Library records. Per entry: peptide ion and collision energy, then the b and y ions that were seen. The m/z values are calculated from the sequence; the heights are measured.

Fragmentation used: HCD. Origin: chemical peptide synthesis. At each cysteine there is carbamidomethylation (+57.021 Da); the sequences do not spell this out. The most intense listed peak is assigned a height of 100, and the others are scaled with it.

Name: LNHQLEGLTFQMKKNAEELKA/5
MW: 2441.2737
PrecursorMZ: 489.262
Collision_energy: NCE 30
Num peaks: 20
218.150 51 y2
228.134 9 b2
331.234 24 y3
365.193 32 b3
460.277 18 y4
479.590 27 y12³⁺
493.252 60 b4
513.273 66 y13³⁺
550.968 18 y14³⁺
569.975 41 y15³⁺
581.318 35 y10²⁺
589.319 31 y5
606.336 36 b5
645.348 38 y11²⁺
660.356 20 y6
718.882 74 y12²⁺
769.406 100 y13²⁺
792.400 21 b7
854.459 19 y15²⁺
1030.589 12 y9

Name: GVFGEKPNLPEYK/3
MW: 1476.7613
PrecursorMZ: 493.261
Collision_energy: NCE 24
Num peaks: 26
147.113 2 y1
157.097 12 b2
268.639 2 y4²⁺
304.166 1 b3
310.176 7 y2
325.181 1 y5²⁺
361.187 1 b4
415.214 1 b8²⁺
430.729 1 y7²⁺
439.219 1 y3
494.777 3 y8²⁺
536.271 7 y4
559.298 3 y9²⁺
587.809 31 y10²⁺
618.325 1 b6
649.356 1 y5
661.343 100 y11²⁺
666.335 1 b12²⁺
710.877 1 y12²⁺
763.398 1 y6
829.420 1 b8
860.451 8 y7
942.504 1 b9
988.546 1 y8
1117.589 1 y9
1174.610 1 y10

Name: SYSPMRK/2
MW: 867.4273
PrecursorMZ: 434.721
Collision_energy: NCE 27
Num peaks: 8
147.113 16 y1
251.103 42 b2
266.157 9 y4²⁺
309.673 37 y5²⁺
338.135 11 b3
391.205 5 y6²⁺
531.307 64 y4
618.339 100 y5

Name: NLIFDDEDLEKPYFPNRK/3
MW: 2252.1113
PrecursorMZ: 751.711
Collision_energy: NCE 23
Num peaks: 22
147.113 1 y1
228.134 24 b2
331.193 1 y5²⁺
341.218 19 b3
461.251 2 y7²⁺
488.287 1 b4
514.310 2 y4
525.298 2 y8²⁺
589.819 1 y9²⁺
646.362 1 y10²⁺
703.875 1 y11²⁺
768.396 4 y12²⁺
824.441 1 y6
825.910 6 y13²⁺
883.423 19 y14²⁺
921.494 5 y7
956.957 100 y15²⁺
1013.499 72 y16²⁺
1049.589 1 y8
1070.042 1 y17²⁺
1178.632 1 y9
1291.716 1 y10

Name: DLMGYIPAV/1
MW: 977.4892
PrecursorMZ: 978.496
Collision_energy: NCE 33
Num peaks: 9
118.086 1 y1
189.123 8 y2
229.118 37 b2
286.176 86 y3
360.159 28 b3
399.260 14 y4
417.180 100 b4
580.244 42 b5
693.328 2 b6

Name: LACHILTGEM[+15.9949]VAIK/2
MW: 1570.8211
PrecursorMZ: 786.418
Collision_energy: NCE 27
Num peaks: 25
147.113 26 y1
185.128 4 b2
260.197 20 y2
331.234 20 y3
345.159 16 b3
482.218 43 b4
571.770 29 b10²⁺
577.338 8 y5
595.302 88 b5
614.342 35 y11²⁺
621.305 16 b11²⁺
656.823 22 b12²⁺
694.357 70 y12²⁺
708.386 34 b6
729.876 10 y13²⁺
763.402 31 y7
809.434 19 b7
864.450 46 y8
977.534 100 y9
1090.618 40 y10
1142.533 11 b10
1227.677 17 y11
1241.602 11 b11
1312.639 30 b12
1425.723 12 b13

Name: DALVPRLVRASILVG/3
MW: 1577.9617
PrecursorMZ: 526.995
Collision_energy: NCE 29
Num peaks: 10
175.108 11 y2
187.071 5 b2
300.155 5 b3
589.854 3 b11²⁺
590.880 10 y11²⁺
640.414 9 y12²⁺
646.396 27 b12²⁺
696.956 31 y13²⁺
702.938 100 b13²⁺
752.472 8 b14²⁺

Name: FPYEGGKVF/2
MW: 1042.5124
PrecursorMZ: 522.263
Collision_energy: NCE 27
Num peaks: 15
166.086 29 y1
245.128 14 b2
265.155 10 y2
390.190 2 b7²⁺
400.203 6 y7²⁺
408.192 5 b3
439.724 13 b8²⁺
448.729 100 y8²⁺
507.293 17 y5
537.234 6 b4
636.335 22 y6
779.372 15 b7
799.398 40 y7
878.441 7 b8
896.451 13 y8